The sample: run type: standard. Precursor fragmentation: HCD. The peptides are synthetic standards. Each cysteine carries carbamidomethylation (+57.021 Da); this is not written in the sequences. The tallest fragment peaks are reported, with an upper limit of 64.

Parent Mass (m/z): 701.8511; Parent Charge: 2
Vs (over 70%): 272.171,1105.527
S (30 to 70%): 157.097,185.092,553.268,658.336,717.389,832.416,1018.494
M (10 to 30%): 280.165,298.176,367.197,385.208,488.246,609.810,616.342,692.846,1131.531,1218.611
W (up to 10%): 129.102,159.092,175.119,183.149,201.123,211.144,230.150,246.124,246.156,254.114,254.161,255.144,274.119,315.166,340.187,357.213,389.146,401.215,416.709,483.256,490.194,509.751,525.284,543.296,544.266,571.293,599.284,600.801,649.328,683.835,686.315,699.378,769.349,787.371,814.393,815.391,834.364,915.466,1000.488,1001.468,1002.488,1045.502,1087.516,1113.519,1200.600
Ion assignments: 157.097 a2, 159.092 imm. W, 175.119 y1, 183.149 internal-PL-CO, 185.092 b2, 201.123 internal-LS, 211.144 internal-PL, 230.150 internal-TK, 246.124 internal-SW-CO, 254.161 y2-H2O, 255.144 y2-NH3, 272.171 y2, 274.119 internal-SW, 280.165 b3-H2O, 298.176 b3, 357.213 a4, 367.197 b4-H2O, 385.208 b4, 389.146 internal-SWD, 401.215 y3, 416.709 y7(2+), 488.246 y4, 490.194 internal-SWDT, 509.751 y8(2+), 543.296 a5, 544.266 y9-H2O(2+), 553.268 y9(2+), 571.293 b5, 599.284 internal-PLSWD, 600.801 y10-H2O(2+), 609.810 y10(2+), 616.342 y5, 649.328 y11-H2O(2+), 658.336 y11(2+), 686.315 b6, 692.846 parent-H2O(2+), 699.378 y6-H2O, 717.389 y6, 769.349 b7-H2O, 815.391 y7-NH3, 832.416 y7, 1000.488 y8-H2O, 1001.468 y8-NH3, 1002.488 b9, 1018.494 y8, 1087.516 y9-H2O, 1105.527 y9, 1113.519 b10-H2O, 1131.531 b10, 1200.600 y10-H2O, 1218.611 y10
Likeliest peptide: SPLSWDTKSEPR - 99%
Monoisotopic mass: 1401.6888 Da | Mass error: -0.9 ppm | Cleavages seen: 11 of 11 | Precursor neutral mass: 1401.688 Da | Order not shown by the fragments: none